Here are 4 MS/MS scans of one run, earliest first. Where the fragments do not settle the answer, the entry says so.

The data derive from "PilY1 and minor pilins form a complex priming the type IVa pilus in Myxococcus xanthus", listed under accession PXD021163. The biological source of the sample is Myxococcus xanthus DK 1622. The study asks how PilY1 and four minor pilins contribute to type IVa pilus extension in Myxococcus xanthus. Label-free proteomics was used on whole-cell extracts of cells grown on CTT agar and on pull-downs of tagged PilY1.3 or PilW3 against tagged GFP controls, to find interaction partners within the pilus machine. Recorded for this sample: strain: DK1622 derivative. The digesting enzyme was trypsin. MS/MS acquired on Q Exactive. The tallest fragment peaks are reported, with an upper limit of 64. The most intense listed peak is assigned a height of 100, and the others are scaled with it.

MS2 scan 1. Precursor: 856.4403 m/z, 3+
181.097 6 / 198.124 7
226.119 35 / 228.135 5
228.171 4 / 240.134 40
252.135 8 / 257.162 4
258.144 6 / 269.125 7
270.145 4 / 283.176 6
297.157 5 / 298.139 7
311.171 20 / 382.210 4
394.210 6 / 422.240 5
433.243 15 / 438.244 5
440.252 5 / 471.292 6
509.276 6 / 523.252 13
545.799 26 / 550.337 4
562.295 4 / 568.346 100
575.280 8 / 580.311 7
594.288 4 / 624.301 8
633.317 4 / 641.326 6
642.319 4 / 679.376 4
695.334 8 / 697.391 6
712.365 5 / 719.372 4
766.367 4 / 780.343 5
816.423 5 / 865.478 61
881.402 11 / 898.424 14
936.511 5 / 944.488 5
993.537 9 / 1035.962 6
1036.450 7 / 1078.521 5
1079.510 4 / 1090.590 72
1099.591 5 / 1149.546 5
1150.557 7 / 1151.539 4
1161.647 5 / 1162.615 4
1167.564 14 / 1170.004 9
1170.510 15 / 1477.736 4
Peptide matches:
1. LNAENVAN[Deamidated]APTAPAAAPGAPAEPPVQK - 0.90
Precursor mass error: -1.4 ppm
Species: Myxococcus xanthus
Precursor neutral mass: 2566.299 Da
Order not shown by the fragments: L1-N2, A3-V6, N8-A9, P10-A12, P13-A16, P20-A21, P24-K27
Explained peaks:
- 471.292: y4
- 568.346: y5
- 697.391: y6
- 865.478: y8
- 433.243: y8++
- 936.511: y9
- 993.537: y10
- 1090.590: y11
- 545.799: y11++
- 228.135: b2
- 641.326: b6
- 712.365: b7
- 898.424: b9
- 1167.564: b12
- 1477.736: b16
- 257.162: y2-H2O
- 258.144: y2-NH3
- 679.376: y6-H2O
- 624.301: b6-NH3
- 695.334: b7-NH3
- 881.402: b9-NH3
- 1078.521: b11-H2O
- 1079.510: b11-NH3
- 1149.546: b12-H2O
- 226.119: internal APG
- 240.134: internal APA
- 252.135: internal APT-H2O
- 270.145: internal APT
- 297.157: internal AAPG
- 298.139: internal PAE
- 311.171: internal APAA
- 394.210: internal PGAPA
- 422.240: internal PPVQ
- 509.276: internal PTAPAA
- 523.252: internal PGAPAE

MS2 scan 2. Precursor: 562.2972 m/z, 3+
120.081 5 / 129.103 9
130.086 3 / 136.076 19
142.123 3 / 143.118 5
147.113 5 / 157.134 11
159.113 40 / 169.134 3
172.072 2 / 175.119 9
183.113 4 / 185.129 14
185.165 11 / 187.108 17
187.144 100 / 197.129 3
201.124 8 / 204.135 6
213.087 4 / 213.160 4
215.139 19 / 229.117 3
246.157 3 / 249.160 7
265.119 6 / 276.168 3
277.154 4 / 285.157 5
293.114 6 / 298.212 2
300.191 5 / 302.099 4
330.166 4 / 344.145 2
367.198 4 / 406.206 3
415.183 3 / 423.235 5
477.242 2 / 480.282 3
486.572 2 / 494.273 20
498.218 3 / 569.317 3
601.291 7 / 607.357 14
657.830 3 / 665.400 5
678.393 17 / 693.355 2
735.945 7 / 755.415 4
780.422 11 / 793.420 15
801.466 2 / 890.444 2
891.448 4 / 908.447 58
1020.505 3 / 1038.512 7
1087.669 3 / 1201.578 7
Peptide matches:
1. SVIAIYEEN[Deamidated]GKLYGK - 0.98
Precursor mass error: -1.3 ppm
Species: Myxococcus xanthus
Precursor neutral mass: 1683.870 Da
Order not shown by the fragments: S1-V2, G10-K11
Explained peaks:
- 147.113: y1
- 204.135: y2
- 367.198: y3
- 480.282: y4
- 665.400: y6
- 780.422: y7
- 1038.512: y9
- 1201.578: y10
- 601.291: y10++
- 657.830: y11++
- 693.355: y12++
- 187.108: b2
- 300.191: b3
- 129.103: y1-H2O
- 130.086: y1-NH3
- 891.448: y8-H2O
- 159.113: a2
- 298.212: internal IAI
- 302.099: internal EN[Deamidated]G
- 136.076: imm(Y)

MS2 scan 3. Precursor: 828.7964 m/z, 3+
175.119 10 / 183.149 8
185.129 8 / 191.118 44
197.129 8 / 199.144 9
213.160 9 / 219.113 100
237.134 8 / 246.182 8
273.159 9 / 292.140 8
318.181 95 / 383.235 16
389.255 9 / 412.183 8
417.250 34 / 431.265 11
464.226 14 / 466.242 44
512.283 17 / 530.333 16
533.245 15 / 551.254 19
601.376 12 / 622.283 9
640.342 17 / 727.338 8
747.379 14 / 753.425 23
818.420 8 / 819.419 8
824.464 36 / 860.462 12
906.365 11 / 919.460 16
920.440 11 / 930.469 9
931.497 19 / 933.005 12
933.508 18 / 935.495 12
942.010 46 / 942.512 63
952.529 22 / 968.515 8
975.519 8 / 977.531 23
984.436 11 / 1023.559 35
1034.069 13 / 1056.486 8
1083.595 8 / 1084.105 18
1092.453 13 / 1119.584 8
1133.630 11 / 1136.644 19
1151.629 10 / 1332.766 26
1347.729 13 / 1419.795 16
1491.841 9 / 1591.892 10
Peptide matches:
1. AFVVLAPGHTASPVLAQALQEHVK selected as M+1 - 0.99
Species: Myxococcus xanthus
Precursor neutral mass: 2483.367 Da (M+1 peak)
Order not shown by the fragments: A1-F2, P7-H9, T10-A11, P13-V14, E21-H22, V23-K24
Explained peaks:
- 246.182: y2
- 512.283: y4
- 640.342: y5
- 753.425: y6
- 824.464: y7
- 952.529: y8
- 1023.559: y9
- 1136.644: y10
- 1332.766: y12
- 1419.795: y13
- 1591.892: y15
- 942.010: y18++
- 977.531: y19++
- 1034.069: y20++
- 219.113: b2
- 318.181: b3
- 417.250: b4
- 530.333: b5
- 601.376: b6
- 1151.629: b12
- 935.495: y8-NH3
- 933.005: y18-H2O++
- 968.515: y19-H2O++
- 191.118: a2
- 389.255: a4
- 185.129: internal LA
- 197.129: internal PV
- 199.144: internal VV
- 213.160: internal VL
- 237.134: internal HV
- 292.140: internal PGH
- 464.226: internal PGHTA
- 551.254: internal PGHTAS
- 933.508: y18-H2O++ iso1
- 942.512: y18++ iso1

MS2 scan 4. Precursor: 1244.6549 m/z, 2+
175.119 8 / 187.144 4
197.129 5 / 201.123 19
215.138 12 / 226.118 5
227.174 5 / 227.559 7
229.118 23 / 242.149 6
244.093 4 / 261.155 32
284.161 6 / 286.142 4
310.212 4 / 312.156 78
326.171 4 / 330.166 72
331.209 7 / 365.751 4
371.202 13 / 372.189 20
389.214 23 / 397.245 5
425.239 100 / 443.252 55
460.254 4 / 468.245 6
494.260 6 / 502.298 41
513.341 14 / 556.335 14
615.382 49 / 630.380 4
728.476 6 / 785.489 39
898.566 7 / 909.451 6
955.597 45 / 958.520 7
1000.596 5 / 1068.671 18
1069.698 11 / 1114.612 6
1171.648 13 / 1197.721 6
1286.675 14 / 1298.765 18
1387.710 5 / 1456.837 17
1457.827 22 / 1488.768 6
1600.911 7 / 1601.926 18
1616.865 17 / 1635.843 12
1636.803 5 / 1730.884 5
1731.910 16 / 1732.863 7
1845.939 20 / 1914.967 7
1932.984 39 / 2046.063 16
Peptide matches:
1. DLTIISNN[Deamidated]C[Carbamidomethyl]GTTELGLGILLQNK - 0.65
2. DLTIISN[Deamidated]NC[Carbamidomethyl]GTTELGLGILLQNK - 0.35
Species: Myxococcus xanthus
Precursor neutral mass: 2487.295 Da
Explained peaks for the first candidate:
- 261.155: y2
- 389.214: y3
- 502.298: y4
- 615.382: y5
- 785.489: y7
- 898.566: y8
- 955.597: y9
- 1068.671: y10
- 1197.721: y11
- 1298.765: y12
- 1456.837: y14
- 1616.865: y15
- 1731.910: y16
- 1845.939: y17
- 1932.984: y18
- 2046.063: y19
- 229.118: b2
- 330.166: b3
- 443.252: b4
- 556.335: b5
- 371.202: y3-H2O
- 372.189: y3-NH3
- 1914.967: y18-H2O
- 312.156: b3-H2O
- 425.239: b4-H2O
- 201.123: a2
- 187.144: internal LT-CO
- 197.129: internal LT-H2O
- 215.138: internal LT
- 227.174: internal II
- 242.149: internal LQ